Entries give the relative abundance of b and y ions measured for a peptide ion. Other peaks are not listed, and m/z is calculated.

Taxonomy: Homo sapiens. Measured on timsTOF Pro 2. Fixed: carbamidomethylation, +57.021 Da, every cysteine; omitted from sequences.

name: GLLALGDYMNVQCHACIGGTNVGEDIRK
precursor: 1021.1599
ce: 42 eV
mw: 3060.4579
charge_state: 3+
x: [355.234, 416.298, 468.318, 525.340, 531.325, 709.856, 717.389, 803.430, 813.904, 893.920, 957.949, 1007.483, 1130.025, 1147.582, 1211.557, 1258.675, 1269.070, 1297.581, 1354.123, 1389.641, 1502.725]
intensity: [81, 46, 16, 17, 16, 100, 32, 39, 38, 43, 45, 54, 41, 14, 17, 33, 52, 14, 14, 14, 14]
ann: ["b4", "y3", "b5", "b6", "y4", "y13^2+", "y6", "b8", "y15^2+", "y16^2+", "y17^2+", "y18^2+", "y20^2+", "b11", "y21^2+", "y12", "y22^2+", "y23^2+", "y24^2+", "y25^2+", "y27^2+"]

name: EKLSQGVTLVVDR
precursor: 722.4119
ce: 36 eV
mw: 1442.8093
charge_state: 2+
x: [290.146, 371.229, 389.214, 702.414, 742.409, 843.457, 858.504, 986.563, 1055.609, 1073.595, 1186.679]
intensity: [59, 36, 66, 75, 54, 34, 20, 100, 16, 61, 74]
ann: ["y2", "b3", "y3", "y6", "b7", "b8", "y8", "y9", "b10", "y10", "y11"]

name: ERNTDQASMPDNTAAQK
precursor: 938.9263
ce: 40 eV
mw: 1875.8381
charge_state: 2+
x: [275.171, 286.151, 346.208, 417.246, 501.242, 518.293, 616.269, 632.336, 744.327, 815.364, 844.416, 902.396, 975.456, 1033.437, 1062.488, 1245.516, 1261.584, 1359.559, 1460.607, 1602.681]
intensity: [34, 43, 78, 66, 16, 19, 96, 54, 37, 72, 15, 33, 60, 100, 33, 69, 16, 15, 49, 15]
ann: ["y2", "b2", "y3", "y4", "b4", "y5", "b5", "y6", "b6", "b7", "y8", "b8", "y9", "b9", "y10", "b11", "y12", "b12", "b13", "b15"]